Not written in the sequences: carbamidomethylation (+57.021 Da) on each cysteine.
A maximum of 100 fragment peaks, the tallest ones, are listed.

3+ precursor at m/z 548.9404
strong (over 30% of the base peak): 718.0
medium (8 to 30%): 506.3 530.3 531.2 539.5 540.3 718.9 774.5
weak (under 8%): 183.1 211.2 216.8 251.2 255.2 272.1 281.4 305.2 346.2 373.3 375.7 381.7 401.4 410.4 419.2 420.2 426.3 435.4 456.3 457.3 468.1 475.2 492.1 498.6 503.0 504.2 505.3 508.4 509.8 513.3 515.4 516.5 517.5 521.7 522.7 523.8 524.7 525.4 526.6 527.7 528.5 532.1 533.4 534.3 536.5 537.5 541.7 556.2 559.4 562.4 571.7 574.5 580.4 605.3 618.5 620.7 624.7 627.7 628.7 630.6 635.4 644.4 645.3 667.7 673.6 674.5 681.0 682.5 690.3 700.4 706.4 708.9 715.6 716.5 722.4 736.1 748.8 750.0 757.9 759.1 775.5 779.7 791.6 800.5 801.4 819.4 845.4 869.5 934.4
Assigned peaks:
718.0 → y12 2+
774.5 → y13 2+
682.5 → y11 2+
183.1 → a2
618.5 → y10 2+
211.2 → b2
Interpretation: PIAQSTIDEEEREK (prob. 0.99)
Mods: none
Calculated monoisotopic mass: 1643.8002 Da
Matched intensity: 37%
Backbone bonds with an ion: 4 of 13

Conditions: Taxonomy: Magallana gigas. Enzyme used for proteolysis: trypsin. Fragment masses are of low resolution, good to about 0.5 m/z.